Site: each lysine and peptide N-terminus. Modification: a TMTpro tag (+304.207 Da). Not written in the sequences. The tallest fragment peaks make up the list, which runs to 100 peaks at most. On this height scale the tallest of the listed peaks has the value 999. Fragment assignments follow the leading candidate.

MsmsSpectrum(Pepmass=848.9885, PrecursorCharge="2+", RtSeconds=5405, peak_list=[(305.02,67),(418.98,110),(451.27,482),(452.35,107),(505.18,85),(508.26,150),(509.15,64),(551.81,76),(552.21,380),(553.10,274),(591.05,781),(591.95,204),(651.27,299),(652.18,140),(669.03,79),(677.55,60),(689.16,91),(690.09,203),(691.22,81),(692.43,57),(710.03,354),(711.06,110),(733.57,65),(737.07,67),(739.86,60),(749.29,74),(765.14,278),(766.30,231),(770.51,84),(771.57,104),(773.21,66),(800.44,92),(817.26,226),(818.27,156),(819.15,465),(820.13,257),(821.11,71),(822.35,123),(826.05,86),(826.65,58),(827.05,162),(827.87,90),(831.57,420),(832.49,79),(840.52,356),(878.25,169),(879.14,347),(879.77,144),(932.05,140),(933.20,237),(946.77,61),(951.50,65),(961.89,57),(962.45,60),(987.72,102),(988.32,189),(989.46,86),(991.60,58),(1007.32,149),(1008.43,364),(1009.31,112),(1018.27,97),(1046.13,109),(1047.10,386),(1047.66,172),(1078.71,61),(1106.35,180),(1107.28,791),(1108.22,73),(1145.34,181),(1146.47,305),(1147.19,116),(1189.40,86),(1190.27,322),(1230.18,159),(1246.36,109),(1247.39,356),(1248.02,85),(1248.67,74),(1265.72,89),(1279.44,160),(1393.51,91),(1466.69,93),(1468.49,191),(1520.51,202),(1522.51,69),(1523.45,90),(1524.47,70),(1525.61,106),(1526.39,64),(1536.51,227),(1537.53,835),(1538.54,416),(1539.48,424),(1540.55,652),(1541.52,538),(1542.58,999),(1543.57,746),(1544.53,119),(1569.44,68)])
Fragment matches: b1 at 418.98, y1 at 451.27, y1 isotope at 452.35, y2 at 552.21, b3 at 591.05, b3 isotope at 591.95, y3 at 651.27, y3 isotope at 652.18, b4 at 690.09, b4 isotope at 691.22, y4 at 765.14, b5 at 819.15, b5 isotope at 820.13, y5 at 878.25, y6 at 1007.32, y7 at 1106.35, b8 at 1145.34, b9 at 1246.36
Likeliest peptide: NGDVELNVTK
Assignment confidence: 0.99
Modifications: only the fixed ones | Calculated mass: 1695.9652 Da | Precursor error: -1.6 ppm | Bonds covered: 8 of 9 | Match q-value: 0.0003 | Precursor neutral mass: 1695.962 Da

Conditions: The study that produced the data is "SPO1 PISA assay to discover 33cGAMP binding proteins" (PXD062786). Derived from Bacillus phage SPO1. Sample details: material: phage-infected cell lysate; extract: soluble protein after heat treatment (PISA); multiplexed conditions: buffer control, 3′3′-cGAMP 200 µM, 3′3′-cGG 200 µM; heat gradient 48–58 °C. The protease here was trypsin. Acquired on Orbitrap Eclipse with CID. Fragment m/z values are accurate only to about 0.5.